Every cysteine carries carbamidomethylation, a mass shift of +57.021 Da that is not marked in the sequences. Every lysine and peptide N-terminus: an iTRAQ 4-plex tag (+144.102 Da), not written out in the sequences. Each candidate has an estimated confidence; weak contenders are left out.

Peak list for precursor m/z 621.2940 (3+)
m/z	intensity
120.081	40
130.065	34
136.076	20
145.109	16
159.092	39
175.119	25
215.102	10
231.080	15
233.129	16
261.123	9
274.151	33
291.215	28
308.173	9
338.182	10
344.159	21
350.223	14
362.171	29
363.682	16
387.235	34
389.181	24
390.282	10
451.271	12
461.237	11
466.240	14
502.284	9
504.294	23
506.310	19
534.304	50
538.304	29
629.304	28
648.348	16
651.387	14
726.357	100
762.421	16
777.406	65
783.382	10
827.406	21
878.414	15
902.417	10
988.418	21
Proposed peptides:
- EIFWGPCTPYQYR isolated at M+1 (confidence 65%)
Measured neutral mass: 1860.860 Da (M+1 peak)
Identified fragments: 120.081 = imm. F, 136.076 = imm. Y, 145.109 = whole tag, 159.092 = imm. W, 175.119 = y1+, 233.129 = int(PY-CO), 261.123 = int(PY), 274.151 = b1+, 338.182 = y2+, 344.159 = int(TPY-H2O), 362.171 = int(TPY), 363.682 = y5++, 387.235 = b2+, 389.181 = int(PYQ), 466.240 = y3+, 506.310 = a3+, 534.304 = b3+, 629.304 = y4+, 726.357 = y5+, 777.406 = b5+, 827.406 = y6+

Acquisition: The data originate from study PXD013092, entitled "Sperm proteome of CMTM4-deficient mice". organism=Mus musculus. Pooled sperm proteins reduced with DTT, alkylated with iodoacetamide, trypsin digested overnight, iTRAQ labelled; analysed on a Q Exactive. Conditions of this sample: material: sperm; itraq mix: Cmtm4 knockout and wild type. Proteolysis was carried out with trypsin. Which instrument? Q Exactive.